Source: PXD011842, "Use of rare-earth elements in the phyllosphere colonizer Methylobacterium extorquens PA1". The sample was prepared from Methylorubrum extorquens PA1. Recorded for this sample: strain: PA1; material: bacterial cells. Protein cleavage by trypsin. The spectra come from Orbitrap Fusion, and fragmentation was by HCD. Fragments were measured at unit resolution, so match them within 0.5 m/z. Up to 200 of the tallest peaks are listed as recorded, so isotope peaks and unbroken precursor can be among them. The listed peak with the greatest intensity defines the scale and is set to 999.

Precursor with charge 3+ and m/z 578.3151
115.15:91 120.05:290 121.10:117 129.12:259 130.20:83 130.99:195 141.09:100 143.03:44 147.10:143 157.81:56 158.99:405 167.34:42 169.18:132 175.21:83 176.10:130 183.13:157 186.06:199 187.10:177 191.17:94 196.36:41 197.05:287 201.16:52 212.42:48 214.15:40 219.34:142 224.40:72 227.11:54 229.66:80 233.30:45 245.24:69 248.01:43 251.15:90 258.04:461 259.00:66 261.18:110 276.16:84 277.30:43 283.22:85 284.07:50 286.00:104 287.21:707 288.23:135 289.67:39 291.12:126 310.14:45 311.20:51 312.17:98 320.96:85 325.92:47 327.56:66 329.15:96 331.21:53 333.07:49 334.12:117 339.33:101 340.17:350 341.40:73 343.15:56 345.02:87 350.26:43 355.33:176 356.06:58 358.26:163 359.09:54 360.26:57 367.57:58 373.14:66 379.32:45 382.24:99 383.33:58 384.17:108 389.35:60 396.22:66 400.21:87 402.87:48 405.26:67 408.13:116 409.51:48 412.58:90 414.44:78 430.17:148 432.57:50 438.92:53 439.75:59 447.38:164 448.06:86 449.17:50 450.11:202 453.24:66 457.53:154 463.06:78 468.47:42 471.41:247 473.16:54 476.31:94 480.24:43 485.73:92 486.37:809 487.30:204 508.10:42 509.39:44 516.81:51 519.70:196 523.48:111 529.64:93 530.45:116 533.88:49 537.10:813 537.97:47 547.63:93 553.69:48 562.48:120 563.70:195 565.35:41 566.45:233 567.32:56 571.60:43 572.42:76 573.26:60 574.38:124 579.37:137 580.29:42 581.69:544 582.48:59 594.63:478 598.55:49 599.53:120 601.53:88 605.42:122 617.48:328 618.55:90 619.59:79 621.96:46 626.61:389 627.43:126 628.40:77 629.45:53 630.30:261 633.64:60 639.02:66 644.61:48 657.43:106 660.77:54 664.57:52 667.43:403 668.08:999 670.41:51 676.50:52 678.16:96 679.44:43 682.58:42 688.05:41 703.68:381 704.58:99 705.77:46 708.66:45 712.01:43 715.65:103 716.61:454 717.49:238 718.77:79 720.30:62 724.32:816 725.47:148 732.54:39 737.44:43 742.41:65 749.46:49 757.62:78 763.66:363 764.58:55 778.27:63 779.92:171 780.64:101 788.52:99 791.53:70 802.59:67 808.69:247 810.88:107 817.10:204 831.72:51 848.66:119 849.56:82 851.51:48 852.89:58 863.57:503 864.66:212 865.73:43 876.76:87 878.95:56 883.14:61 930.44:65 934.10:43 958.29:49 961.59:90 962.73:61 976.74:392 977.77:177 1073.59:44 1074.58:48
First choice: TGQIGDGKIFVMPLEK - high
Molecular formula: C78H129N19O23S
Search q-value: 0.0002
From protein: Nitrogen regulatory protein P-II (glnK, A0A1S1P2Q9)
Residues: 83-98
Protein's organism: Methylorubrum extorquens
Measured neutral mass: 1731.923 Da
Stretches of unproven order: T1-G2, G5-D6, G7-K8
Peak labels: 120.05 imm. F; 147.10 y1; 158.99 b2; 276.16 y2; 287.21 b3; 389.35 y3; 400.21 b4; 486.37 y4; 487.30 y4+i; 581.69 y10^2; 617.48 y5; 618.55 y5+i; 667.43 y12^2; 716.61 y6; 717.49 y6+i; 724.32 y13^2; 863.57 y7; 864.66 y7+i; 976.74 y8; 977.77 y8+i